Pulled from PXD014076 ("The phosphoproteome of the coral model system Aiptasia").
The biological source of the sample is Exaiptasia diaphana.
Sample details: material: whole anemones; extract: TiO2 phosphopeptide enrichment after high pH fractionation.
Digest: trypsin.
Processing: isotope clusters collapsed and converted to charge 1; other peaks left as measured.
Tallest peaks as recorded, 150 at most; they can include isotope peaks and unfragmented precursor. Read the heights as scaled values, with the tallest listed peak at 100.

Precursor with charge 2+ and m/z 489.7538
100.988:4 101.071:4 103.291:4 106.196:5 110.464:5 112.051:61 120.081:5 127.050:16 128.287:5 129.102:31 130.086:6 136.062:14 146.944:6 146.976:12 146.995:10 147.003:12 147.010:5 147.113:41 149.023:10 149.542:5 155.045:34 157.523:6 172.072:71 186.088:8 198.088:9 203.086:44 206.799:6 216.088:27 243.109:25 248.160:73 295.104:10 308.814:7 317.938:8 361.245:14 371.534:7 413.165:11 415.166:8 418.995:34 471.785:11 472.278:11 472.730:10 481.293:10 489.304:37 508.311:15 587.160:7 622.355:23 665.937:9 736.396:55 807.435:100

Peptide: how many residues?
9 amino acid residues.

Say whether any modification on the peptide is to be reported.
Nope.

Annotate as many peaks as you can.
120.081 → immonium F
129.102 → y1-18
130.086 → y1-17
147.113 → y1
155.045 → b2-17
172.072 → b2
186.088 → internal-NA
243.109 → b3
248.160 → y2
361.245 → y3
508.311 → y4
622.355 → y5
736.396 → y6
807.435 → y7

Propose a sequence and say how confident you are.
  GNANNFLTK (99%)

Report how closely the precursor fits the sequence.
The m/z should be 489.7538 in theory, so the error is 0.0 ppm.

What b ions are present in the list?
b2 and b3.

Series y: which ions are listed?
y1, y2, y3, y4, y5, y6 and y7.